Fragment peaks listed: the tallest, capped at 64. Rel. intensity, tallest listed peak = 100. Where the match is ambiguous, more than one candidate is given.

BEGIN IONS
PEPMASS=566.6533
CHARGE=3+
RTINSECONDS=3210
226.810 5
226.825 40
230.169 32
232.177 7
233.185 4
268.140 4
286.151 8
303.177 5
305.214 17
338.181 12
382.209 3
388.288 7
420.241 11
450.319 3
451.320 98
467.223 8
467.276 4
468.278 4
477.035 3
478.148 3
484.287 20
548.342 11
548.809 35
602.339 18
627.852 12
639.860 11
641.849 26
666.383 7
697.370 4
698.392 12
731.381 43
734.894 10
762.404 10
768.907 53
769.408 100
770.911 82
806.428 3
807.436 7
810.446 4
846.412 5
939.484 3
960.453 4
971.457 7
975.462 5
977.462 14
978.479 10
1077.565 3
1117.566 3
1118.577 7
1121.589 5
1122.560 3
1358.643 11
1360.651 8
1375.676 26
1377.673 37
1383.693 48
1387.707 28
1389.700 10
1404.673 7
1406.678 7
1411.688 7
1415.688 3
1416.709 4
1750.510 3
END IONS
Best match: (tmtpro)-DK(tmtpro)DEWLQR
Estimated confidence: high
Next best: none
Modified residues: a TMTpro tag on the N-terminus and a TMTpro tag on K2
Formula: C63[13C]14H122N16[15N]4O22
Calculated mass: 1696.9394 Da
Precursor error: -0.8 ppm
Share of listed intensity explained: 21%
Backbone bonds with an ion: 6 of 7
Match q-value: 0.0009
Organism: Bdellovibrio bacteriovorus
Stretches of unproven order: Q7-R8
Ions assigned: 286.15 y2-17; 303.18 y2; 305.21 whole tag; 420.24 b1; 484.29 b3^2; 548.81 b4^2; 602.34 y4; 639.86 y7^2; 641.85 b5^2; 698.39 b6^2; 731.38 y5; 846.41 y6

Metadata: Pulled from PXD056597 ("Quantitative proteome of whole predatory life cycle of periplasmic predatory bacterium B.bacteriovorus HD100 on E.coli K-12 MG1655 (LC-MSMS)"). Sample organism: Bdellovibrio bacteriovorus HD100. The sample: strain: HD100 and K-12 MG1655; material: cell pellet; genotype: wild type; medium: Ca/HEPES buffer. Cleavage enzyme: trypsin. Tandem mass spectra were obtained on Orbitrap Fusion Lumos.